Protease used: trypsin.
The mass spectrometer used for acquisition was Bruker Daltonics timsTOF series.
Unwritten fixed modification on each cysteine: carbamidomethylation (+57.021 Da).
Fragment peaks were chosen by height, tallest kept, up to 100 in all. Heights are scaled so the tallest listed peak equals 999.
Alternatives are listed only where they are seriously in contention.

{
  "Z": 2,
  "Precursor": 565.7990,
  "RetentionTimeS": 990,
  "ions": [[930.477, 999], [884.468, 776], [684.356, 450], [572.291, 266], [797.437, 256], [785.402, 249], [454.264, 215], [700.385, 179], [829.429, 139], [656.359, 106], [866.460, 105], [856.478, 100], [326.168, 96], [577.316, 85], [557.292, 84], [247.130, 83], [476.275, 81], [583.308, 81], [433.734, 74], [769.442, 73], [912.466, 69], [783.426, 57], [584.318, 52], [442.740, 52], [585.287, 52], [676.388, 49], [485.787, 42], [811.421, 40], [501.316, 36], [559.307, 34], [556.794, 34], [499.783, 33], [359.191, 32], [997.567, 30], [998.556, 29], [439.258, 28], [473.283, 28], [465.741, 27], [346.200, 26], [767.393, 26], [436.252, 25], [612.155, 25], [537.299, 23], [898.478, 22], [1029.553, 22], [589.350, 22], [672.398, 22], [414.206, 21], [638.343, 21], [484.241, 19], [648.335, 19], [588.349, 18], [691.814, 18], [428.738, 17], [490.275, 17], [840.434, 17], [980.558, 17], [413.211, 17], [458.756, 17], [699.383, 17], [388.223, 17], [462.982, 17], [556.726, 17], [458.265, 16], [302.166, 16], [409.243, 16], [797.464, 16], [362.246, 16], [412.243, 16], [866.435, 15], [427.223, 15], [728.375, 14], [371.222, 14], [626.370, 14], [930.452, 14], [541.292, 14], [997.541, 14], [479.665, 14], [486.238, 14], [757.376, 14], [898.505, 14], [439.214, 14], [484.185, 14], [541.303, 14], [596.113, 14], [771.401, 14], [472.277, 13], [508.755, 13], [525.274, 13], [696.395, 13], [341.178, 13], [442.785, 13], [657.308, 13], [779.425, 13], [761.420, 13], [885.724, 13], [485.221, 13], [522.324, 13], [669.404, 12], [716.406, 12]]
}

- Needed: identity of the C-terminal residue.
  It is aspartate (D).

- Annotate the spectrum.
  247.130  y2
302.166  a3
541.303  y5-H2O
556.794  precursor-H2O^2
557.292  precursor-NH3^2
559.307  y5
572.291  b5
672.398  y6
783.426  y7-H2O
856.478  a8
866.460  b8-H2O
884.468  b8
912.466  y8-H2O
930.477  y8
997.567  b9

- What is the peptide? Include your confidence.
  {"LSEELAIQLD": 0.95}

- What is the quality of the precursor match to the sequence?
  theoretical_mz=565.8006; error=-2.8 ppm.

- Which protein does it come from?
  Golgin subfamily A member 4 (GOLGA4, Q13439), residues 1209 to 1218.

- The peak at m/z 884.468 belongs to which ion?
  m/z 884.468 is identified as b8, representing the first 8 residues (LSEELAIQ), charge 1+.